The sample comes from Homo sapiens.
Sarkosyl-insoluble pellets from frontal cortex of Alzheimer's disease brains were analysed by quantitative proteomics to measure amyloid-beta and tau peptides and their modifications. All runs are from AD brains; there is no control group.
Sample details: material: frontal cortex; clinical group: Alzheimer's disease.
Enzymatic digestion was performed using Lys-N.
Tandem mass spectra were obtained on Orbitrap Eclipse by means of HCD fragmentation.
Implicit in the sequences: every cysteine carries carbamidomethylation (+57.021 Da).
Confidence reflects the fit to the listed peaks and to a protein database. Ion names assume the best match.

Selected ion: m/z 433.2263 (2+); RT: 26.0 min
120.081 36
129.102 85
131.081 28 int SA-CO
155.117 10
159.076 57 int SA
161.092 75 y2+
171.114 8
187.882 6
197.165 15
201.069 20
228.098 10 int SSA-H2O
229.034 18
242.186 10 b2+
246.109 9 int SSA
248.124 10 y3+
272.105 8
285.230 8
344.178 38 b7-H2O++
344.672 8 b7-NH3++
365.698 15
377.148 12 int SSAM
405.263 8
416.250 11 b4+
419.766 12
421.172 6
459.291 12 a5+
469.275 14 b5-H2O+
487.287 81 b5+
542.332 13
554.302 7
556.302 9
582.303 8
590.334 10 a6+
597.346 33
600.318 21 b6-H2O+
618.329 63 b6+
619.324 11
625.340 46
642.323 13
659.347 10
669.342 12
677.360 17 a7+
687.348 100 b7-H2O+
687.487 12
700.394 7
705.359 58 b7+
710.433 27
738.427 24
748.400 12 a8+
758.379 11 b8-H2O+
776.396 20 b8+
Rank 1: KLSSAMSAA (confident)
Modified residues: none
Elemental formula: C35H64N10O13S
Calculated mass: 864.4375 Da
Precursor error: +0.6 ppm
Share of listed intensity explained: 59%
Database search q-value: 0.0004
From protein: Malate dehydrogenase, cytoplasmic (MDH1, P40925)
Precursor neutral mass: 864.438 Da
Order taken from the database: K1-L2